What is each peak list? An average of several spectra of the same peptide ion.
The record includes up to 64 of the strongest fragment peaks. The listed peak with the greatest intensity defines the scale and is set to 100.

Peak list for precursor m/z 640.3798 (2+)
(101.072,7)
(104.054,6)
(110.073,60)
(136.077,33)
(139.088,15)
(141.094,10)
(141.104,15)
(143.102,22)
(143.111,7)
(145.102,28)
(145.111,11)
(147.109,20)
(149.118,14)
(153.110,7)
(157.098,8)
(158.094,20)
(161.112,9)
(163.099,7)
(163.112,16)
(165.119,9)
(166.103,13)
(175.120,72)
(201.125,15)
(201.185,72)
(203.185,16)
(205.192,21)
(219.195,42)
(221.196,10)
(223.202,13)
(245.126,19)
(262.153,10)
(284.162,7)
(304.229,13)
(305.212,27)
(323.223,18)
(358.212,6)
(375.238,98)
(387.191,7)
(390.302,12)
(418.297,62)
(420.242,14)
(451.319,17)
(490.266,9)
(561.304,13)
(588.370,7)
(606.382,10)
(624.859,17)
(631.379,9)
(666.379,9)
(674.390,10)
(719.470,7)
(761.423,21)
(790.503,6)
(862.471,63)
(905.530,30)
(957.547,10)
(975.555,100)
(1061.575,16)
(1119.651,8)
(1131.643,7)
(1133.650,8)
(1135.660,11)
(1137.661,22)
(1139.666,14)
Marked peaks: [(158.094, "y1-NH3"), (175.120, "y1"), (245.126, "y2-NH3"), (262.153, "y2"), (305.212, "cleaved tag"), (358.212, "y3-NH3"), (375.238, "y3"), (387.191, "internal SLAD"), (390.302, "a1"), (418.297, "b1"), (490.266, "y4"), (561.304, "y5"), (588.370, "b3-H2O"), (606.382, "b3"), (631.379, "p-H2O 2+"), (674.390, "y6"), (719.470, "b4"), (761.423, "y7"), (790.503, "b5"), (862.471, "y8"), (905.530, "b6")]
Assignment: [+304.2054]-LTSLADLSR (99%)
Modified residues: an iTRAQ 8-plex tag on the N-terminus; Bond coverage: 8 of 8; Species: Escherichia coli; Residues whose order the peaks leave open: none

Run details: Sample from Escherichia coli. The fragmentation method was HCD.